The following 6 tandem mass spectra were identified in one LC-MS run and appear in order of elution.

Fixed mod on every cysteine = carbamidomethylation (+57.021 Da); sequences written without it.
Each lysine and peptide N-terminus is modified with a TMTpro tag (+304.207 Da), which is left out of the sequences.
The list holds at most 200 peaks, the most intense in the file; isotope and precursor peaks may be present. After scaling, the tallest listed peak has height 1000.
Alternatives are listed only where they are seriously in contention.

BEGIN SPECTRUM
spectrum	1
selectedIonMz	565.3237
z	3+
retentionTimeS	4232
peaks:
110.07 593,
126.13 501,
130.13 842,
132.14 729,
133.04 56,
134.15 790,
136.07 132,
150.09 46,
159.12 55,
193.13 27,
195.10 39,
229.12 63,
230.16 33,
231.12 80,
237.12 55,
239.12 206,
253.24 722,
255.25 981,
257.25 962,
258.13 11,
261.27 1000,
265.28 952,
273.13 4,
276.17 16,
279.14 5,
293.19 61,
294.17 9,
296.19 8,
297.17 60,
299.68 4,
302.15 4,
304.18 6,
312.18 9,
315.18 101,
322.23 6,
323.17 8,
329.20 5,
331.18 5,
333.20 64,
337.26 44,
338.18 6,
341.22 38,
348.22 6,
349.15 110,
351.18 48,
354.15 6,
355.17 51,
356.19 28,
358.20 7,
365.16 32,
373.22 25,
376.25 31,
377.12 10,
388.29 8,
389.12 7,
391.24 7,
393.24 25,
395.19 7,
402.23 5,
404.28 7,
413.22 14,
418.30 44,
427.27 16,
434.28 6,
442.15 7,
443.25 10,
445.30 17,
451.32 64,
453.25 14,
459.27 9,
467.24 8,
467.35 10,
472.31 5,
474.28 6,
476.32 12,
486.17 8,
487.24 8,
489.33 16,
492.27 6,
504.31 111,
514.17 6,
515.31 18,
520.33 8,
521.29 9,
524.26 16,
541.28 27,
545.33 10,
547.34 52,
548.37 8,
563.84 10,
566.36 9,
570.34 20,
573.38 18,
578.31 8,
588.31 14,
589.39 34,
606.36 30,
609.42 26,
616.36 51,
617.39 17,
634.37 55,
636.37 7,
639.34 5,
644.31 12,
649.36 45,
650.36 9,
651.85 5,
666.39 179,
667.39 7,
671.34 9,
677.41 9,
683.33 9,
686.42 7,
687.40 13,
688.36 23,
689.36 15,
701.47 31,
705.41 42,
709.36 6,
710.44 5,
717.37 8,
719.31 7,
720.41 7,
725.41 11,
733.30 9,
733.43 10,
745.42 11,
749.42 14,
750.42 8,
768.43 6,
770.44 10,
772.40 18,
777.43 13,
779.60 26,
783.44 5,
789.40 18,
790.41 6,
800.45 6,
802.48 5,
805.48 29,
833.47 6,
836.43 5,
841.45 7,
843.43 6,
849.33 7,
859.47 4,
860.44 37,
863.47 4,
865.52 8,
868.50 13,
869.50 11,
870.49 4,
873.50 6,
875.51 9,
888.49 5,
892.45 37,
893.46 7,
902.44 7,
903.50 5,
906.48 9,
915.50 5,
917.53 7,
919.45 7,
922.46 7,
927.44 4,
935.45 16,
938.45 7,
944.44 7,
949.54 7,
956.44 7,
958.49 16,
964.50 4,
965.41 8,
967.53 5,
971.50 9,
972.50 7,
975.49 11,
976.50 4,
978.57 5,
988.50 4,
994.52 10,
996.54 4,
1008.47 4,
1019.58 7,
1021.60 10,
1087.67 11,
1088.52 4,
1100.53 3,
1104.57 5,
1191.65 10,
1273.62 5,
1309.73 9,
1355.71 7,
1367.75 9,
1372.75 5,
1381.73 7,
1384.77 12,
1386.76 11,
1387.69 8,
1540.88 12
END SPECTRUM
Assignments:
110.07	imm. H
126.13	reporter
130.13	reporter
132.14	reporter
134.15	reporter
376.25	b(1)
393.24	y(4)-NH3++
451.32	y(1)
459.27	y(5)++
476.32	a(2)
504.31	b(2)
589.39	a(3)
617.39	b(3)
701.47	y(3)
777.43	b(4)
892.45	b(5)
917.53	y(5)
975.49	b(6)-H2O
976.50	b(6)-H2O 13C
Putative peptide: AQICDTHLK, probability 0.90
Molecular formula: C61[13C]14H126N16[15N]4O21S
Matched intensity: 33%
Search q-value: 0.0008
Order not shown by the fragments: H7-L8
Looks chimeric with: LESAQATFQTHR, charge 3, m/z 564.97; its peaks: y(2) 312.18, y(3) 413.22, y(4) 541.28, b(2) 547.34, b(3) 634.37, y(5) 688.36, b(4) 705.41, y(6) 789.40, b(5) 833.47, y(7) 860.44, y(8) 988.50, b(10) 1381.73

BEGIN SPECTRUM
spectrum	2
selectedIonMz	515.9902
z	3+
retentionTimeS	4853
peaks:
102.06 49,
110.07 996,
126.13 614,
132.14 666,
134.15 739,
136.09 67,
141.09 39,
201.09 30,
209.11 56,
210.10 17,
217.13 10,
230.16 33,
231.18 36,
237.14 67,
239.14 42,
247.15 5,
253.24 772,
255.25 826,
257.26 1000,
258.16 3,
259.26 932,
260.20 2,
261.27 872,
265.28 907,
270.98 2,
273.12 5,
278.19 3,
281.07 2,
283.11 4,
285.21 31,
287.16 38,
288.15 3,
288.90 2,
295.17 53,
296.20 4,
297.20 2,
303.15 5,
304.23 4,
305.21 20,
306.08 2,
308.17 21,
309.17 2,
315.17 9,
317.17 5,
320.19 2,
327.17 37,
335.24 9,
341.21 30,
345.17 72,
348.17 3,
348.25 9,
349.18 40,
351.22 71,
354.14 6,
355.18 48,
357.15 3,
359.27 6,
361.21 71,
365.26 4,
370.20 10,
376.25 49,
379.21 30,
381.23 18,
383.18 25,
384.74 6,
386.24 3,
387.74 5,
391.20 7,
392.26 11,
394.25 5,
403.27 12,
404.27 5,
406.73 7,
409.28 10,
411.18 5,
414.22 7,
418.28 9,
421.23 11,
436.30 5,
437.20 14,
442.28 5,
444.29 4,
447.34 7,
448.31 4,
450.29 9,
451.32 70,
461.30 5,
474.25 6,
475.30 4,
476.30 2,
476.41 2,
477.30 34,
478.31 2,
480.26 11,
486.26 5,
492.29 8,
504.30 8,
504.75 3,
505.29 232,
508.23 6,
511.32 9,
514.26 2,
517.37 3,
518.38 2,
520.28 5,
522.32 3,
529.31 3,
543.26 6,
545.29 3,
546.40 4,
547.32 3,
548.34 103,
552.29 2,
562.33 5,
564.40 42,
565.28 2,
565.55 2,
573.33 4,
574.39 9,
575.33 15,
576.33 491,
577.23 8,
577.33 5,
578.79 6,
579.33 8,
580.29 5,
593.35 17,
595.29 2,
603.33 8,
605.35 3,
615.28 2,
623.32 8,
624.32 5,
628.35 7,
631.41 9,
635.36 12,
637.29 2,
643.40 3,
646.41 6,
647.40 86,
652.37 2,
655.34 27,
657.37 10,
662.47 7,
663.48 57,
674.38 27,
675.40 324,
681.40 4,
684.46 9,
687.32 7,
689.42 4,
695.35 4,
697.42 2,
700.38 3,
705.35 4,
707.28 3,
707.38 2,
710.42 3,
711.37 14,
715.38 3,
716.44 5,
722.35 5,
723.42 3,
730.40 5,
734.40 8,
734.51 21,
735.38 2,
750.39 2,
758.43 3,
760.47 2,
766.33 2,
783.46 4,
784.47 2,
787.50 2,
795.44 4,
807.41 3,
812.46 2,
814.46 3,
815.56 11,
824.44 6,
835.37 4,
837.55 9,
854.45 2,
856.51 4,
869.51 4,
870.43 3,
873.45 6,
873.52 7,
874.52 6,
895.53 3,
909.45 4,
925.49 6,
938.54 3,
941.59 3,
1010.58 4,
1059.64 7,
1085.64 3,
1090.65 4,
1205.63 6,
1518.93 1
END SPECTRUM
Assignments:
110.07	imm. H
126.13	reporter
132.14	reporter
134.15	reporter
305.21	tag ion
308.17	AVH internal
309.17	AVH internal 13C
348.25	a(1)
376.25	b(1)
379.21	AVHA internal
406.73	b(5)++
451.32	y(1)
477.30	a(2)
478.31	a(2) 13C
505.29	b(2)
548.34	b(8)++
564.40	y(2)
576.33	b(3)
577.33	b(3) 13C
647.40	a(4)
663.48	y(3)
675.40	b(4)
734.51	y(4)
812.46	b(5)
Putative peptide: AEAVHAVLK, probability 0.99
Molecular formula: C58[13C]14H122N14[15N]4O18
Matched intensity: 39%
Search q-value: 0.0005
Protein's organism: Cricetulus griseus
Order not shown by the fragments: none

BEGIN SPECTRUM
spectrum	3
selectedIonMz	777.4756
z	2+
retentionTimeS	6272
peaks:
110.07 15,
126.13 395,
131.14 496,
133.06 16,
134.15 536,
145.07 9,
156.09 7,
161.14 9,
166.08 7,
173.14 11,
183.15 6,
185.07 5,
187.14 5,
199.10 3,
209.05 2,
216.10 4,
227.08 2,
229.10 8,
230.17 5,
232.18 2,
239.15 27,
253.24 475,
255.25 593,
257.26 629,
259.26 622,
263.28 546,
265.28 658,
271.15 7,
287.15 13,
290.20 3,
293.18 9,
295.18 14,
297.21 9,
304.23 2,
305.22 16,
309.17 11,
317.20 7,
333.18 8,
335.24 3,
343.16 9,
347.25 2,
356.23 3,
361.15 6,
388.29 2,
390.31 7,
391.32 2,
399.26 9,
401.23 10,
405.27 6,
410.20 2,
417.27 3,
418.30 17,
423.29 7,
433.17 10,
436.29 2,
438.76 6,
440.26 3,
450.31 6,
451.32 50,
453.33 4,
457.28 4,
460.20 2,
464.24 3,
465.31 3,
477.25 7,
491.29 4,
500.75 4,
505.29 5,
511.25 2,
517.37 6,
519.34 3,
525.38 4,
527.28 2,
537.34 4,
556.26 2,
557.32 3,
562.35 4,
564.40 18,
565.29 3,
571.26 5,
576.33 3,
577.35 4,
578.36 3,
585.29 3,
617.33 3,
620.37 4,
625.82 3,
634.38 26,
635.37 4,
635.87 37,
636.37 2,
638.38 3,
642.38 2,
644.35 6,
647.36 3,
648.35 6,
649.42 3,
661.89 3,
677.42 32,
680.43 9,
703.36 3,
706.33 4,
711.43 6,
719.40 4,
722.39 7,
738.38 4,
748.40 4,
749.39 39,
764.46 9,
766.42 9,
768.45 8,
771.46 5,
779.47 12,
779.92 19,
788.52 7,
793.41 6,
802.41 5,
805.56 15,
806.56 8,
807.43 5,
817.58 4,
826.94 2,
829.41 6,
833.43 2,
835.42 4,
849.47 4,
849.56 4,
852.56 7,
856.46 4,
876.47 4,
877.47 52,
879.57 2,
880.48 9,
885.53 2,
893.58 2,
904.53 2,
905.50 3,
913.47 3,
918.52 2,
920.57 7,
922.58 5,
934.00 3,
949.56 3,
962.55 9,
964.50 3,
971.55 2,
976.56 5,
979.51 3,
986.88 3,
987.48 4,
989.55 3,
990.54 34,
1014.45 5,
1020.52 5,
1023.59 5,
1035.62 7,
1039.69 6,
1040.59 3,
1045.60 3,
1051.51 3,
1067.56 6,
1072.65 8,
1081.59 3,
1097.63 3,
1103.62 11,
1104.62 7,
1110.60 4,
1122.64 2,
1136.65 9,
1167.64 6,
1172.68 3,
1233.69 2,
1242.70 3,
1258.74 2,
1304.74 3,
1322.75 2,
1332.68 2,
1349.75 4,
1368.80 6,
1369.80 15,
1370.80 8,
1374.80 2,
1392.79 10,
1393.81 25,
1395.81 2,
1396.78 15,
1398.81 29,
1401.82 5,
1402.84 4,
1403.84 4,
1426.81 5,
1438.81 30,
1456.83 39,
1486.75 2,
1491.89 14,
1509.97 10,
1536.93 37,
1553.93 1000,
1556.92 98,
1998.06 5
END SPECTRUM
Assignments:
126.13	reporter
131.14	reporter
134.15	reporter
305.22	tag ion
390.31	a(1)
418.30	b(1)
451.32	y(1)
519.34	b(2)
564.40	y(2)
634.38	b(3)
749.39	b(4)
788.52	y(4)-NH3
805.56	y(4)
806.56	y(4) 13C
849.47	a(5)
877.47	b(5)
920.57	y(5)
962.55	a(6)
990.54	b(6)
1035.62	y(6)
1103.62	b(7)
1104.62	b(7) 13C
1136.65	y(7)
1553.93	parent
Putative peptide: LTDDQLIK, probability 0.90
Molecular formula: C57[13C]14H122N12[15N]4O21
Matched intensity: 37%
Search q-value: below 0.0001
Order not shown by the fragments: none

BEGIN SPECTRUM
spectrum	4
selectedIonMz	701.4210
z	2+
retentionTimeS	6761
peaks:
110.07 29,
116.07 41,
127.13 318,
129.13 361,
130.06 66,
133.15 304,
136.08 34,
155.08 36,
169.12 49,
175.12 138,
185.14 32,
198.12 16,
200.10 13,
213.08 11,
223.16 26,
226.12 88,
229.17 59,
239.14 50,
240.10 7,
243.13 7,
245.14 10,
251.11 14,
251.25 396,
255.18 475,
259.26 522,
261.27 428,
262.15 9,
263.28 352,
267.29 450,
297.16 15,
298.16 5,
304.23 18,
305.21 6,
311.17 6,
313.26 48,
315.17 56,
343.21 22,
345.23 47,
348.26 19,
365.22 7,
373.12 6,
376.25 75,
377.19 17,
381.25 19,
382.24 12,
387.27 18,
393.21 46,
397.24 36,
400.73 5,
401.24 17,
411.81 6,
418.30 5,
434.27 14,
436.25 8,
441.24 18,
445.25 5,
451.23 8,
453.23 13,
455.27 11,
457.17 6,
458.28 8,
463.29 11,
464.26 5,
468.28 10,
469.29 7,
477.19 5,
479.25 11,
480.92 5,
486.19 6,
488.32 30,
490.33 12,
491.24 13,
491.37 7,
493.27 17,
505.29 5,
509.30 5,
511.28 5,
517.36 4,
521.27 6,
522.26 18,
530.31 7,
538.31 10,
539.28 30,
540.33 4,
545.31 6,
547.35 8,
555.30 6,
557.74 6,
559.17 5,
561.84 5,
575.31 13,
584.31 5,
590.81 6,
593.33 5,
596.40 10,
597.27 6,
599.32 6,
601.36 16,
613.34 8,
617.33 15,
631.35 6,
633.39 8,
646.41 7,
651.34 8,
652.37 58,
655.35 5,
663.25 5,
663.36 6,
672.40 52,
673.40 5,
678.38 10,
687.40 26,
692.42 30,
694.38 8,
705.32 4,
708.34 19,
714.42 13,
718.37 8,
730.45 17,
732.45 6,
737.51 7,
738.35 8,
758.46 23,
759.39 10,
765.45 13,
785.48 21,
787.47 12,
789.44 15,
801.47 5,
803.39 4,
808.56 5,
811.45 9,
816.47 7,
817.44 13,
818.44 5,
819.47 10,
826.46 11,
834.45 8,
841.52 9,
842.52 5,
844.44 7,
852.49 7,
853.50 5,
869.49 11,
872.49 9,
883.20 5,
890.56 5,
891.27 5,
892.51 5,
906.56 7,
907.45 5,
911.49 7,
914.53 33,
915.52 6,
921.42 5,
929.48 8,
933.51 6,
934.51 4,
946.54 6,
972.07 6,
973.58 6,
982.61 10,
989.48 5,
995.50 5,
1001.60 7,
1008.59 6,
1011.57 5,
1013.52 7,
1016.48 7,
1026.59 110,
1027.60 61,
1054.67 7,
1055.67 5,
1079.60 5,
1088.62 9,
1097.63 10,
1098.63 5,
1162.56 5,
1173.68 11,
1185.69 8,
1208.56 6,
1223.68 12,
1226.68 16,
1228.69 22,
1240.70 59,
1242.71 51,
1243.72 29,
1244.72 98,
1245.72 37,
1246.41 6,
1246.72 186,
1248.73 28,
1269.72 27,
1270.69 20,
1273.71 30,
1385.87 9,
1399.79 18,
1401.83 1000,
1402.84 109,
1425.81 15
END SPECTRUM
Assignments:
127.13	reporter
129.13	reporter
133.15	reporter
175.12	y(1)
262.15	y(2)
348.26	a(1)
376.25	b(1)
401.24	y(7)++
488.32	y(4)
505.29	y(9)-NH3++
601.36	b(3)
672.40	b(4)
673.40	b(4) 13C
692.42	parent-H2O++
730.45	y(6)
785.48	b(5)
914.53	b(6)
1008.59	y(9)-H2O
1026.59	y(9)
1027.60	y(9) 13C
1401.83	parent
1402.84	parent 13C
Putative peptide: APQALEILSR, probability 0.90
Molecular formula: C56[13C]7H109N15[15N]2O18
Matched intensity: 34%
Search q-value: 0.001
Order not shown by the fragments: P2-Q3

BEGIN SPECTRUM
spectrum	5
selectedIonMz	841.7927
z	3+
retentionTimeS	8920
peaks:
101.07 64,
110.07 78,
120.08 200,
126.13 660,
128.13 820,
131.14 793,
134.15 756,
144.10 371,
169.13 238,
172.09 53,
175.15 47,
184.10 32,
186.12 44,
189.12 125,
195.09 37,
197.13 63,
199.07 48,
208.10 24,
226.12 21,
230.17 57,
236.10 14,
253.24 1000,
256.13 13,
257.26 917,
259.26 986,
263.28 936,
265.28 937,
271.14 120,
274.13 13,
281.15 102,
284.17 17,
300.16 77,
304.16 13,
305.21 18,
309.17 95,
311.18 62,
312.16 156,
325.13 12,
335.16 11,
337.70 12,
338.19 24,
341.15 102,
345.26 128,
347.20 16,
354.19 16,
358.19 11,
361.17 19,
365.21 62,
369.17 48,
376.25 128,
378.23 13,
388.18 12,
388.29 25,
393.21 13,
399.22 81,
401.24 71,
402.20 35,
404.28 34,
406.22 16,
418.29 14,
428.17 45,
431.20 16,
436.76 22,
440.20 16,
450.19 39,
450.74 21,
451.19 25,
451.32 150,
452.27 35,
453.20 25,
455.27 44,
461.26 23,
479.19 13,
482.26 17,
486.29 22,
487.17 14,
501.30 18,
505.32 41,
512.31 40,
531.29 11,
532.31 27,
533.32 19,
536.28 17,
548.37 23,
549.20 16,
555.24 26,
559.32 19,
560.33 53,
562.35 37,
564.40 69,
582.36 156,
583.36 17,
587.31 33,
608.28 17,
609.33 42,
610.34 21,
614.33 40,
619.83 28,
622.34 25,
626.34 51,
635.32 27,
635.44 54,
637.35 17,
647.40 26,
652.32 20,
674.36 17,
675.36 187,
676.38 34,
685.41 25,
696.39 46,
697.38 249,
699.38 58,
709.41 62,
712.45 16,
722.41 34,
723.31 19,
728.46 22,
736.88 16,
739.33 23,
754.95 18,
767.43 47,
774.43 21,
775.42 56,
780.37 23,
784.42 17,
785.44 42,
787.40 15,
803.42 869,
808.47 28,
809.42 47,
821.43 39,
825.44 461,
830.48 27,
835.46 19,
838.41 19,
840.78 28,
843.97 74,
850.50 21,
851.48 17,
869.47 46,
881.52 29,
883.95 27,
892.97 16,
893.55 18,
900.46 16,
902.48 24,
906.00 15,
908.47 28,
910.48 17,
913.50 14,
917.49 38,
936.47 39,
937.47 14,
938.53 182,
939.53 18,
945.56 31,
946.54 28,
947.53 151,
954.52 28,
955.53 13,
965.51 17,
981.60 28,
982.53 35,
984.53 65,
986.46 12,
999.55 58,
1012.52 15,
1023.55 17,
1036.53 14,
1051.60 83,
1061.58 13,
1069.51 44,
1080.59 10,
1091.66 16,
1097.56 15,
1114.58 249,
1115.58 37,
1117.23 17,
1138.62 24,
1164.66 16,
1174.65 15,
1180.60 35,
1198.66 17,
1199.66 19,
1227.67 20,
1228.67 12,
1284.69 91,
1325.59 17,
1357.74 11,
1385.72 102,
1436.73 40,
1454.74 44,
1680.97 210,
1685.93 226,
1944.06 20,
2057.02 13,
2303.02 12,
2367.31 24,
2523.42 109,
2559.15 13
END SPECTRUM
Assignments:
101.07	imm. Q
126.13	reporter
128.13	reporter
131.14	reporter
134.15	reporter
305.21	tag ion
312.16	PVD internal
376.25	b(1)
428.17	PSDQ internal
451.32	y(1)
461.26	y(5)-NH3++
482.26	PVDIG internal
560.33	b(3)
582.36	y(2)
583.36	y(2) 13C
675.36	b(4)
696.39	y(10)-H2O++
697.38	y(3)
803.42	b(5)
825.44	y(4)
900.46	b(6)
938.53	y(5)
939.53	y(5) 13C
982.53	y(15)++
999.55	b(7)
1051.60	y(6)
1097.56	b(8)-NH3
1114.58	b(8)
1115.58	b(8) 13C
1199.66	a(9)
1227.67	b(9)
1228.67	b(9) 13C
1284.69	b(10)
1357.74	a(11)
1385.72	b(11)
1454.74	b(12)-H2O
Putative peptide: APSDQPVDIGTSLIQDMK, probability 0.99
Molecular formula: C97[13C]14H185N23[15N]4O36S
Matched intensity: 38%
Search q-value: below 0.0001
Order not shown by the fragments: P2-S3

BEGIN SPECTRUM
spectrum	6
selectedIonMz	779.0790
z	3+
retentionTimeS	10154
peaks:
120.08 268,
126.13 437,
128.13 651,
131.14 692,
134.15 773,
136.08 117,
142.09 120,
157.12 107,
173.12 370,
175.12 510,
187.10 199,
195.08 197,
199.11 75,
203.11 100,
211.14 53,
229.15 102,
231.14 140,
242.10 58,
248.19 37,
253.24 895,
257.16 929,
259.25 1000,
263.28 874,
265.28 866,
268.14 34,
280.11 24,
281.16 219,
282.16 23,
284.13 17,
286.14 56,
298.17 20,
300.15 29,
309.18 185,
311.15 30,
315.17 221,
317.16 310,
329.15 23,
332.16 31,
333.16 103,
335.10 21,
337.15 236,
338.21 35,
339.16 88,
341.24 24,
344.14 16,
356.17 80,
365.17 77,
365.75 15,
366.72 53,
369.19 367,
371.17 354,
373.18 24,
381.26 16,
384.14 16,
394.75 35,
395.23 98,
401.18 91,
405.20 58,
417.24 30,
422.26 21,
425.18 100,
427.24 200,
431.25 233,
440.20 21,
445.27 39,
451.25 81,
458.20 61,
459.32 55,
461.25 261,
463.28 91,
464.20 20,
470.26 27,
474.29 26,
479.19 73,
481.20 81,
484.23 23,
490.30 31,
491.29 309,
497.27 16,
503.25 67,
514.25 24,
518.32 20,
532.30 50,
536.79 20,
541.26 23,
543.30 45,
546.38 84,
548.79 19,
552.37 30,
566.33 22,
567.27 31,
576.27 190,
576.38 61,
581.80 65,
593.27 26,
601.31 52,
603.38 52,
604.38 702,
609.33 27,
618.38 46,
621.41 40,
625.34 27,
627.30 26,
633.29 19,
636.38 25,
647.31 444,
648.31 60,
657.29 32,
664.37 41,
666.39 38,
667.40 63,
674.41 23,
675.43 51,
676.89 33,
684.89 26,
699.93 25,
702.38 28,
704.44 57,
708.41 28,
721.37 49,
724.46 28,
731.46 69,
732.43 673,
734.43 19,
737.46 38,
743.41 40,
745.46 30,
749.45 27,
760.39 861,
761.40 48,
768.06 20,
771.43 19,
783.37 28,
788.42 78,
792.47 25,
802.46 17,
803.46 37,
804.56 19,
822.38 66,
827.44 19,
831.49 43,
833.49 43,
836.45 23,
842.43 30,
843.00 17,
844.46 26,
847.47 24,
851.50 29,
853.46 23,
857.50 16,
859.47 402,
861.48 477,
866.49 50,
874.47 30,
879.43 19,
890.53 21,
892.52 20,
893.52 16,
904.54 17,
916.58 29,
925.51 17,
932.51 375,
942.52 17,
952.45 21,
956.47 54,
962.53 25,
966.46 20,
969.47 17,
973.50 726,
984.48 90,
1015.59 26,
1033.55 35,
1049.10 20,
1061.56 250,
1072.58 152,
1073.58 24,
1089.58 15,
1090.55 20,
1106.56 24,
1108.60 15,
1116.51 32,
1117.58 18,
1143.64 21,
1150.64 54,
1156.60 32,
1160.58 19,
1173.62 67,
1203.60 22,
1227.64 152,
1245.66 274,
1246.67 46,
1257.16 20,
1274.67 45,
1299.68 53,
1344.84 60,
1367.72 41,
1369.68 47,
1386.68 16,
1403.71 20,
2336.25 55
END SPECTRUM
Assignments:
126.13	reporter
128.13	reporter
131.14	reporter
134.15	reporter
175.12	y(1)
300.15	LAD internal
329.15	QEA internal
373.18	y(3)-NH3
461.25	y(4)
491.29	b(1)
536.79	y(10)++
576.27	y(5)
576.38	a(2)
604.38	b(2)
647.31	y(6)
648.31	y(6) 13C
704.44	a(3)
732.43	b(3)
760.39	y(7)
761.40	y(7) 13C
833.49	a(4)
842.43	y(8)-NH3
844.46	b(4)-NH3
859.47	y(8)
861.48	b(4)
932.51	b(5)
956.47	y(9)-NH3
973.50	y(9)
1061.56	b(6)
1072.58	y(10)
1073.58	y(10) 13C
1156.60	y(11)-NH3
1173.62	y(11)
1274.67	y(12)
1386.68	y(13)-NH3
1403.71	y(13)
Putative peptide: WLQEAETTVNVLADASQR, probability 0.99
Molecular formula: C95[13C]7H164N26[15N]2O34
Matched intensity: 40%
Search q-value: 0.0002
Order not shown by the fragments: A15-Q17

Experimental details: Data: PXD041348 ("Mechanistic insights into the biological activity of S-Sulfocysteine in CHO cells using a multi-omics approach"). Sample origin: Cricetulus griseus. Conditions of this sample: run type: fraction series; strain: CHO-K1 GS; material: cells; extract: tryptic peptides, high pH reversed-phase fraction; fraction: fraction 3. Digested with trypsin. Acquired on timsTOF Pro.